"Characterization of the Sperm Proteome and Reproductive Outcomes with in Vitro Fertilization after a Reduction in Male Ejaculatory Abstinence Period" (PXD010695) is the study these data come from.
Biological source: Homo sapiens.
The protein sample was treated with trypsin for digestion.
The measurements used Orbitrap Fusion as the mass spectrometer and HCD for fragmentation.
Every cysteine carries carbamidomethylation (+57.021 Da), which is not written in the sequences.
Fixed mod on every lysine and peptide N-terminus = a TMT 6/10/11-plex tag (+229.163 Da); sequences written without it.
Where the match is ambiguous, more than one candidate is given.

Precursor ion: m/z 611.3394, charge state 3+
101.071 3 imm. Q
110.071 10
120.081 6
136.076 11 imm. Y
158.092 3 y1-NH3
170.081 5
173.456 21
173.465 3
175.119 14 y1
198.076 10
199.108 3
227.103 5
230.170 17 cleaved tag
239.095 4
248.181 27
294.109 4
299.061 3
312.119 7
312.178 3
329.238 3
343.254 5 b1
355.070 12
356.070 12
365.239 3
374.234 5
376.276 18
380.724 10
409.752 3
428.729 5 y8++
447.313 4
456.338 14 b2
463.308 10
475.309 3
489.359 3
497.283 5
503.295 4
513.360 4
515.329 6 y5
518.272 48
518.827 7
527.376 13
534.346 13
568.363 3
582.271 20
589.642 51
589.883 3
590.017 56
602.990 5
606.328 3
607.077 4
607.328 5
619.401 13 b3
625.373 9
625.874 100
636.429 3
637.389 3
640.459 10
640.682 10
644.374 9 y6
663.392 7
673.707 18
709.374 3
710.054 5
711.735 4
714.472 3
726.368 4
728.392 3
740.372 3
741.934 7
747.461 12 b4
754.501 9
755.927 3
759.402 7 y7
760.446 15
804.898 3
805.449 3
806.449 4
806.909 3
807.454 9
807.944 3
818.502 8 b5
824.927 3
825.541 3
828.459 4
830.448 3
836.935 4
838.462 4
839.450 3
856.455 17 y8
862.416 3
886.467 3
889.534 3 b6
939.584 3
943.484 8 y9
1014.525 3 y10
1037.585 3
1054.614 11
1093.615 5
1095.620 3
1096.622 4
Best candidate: IIYQAASPDEGALVR
Confidence: 0.99
Also possible: n/a
PTMs: only the fixed ones | Intensity explained: 18% | From protein: Phospholipid-transporting ATPase IA (ATP8A1, Q9Y2Q0) | Protein positions: 499-513 | Protein's organism: Homo sapiens | Order taken from the database: G11-V14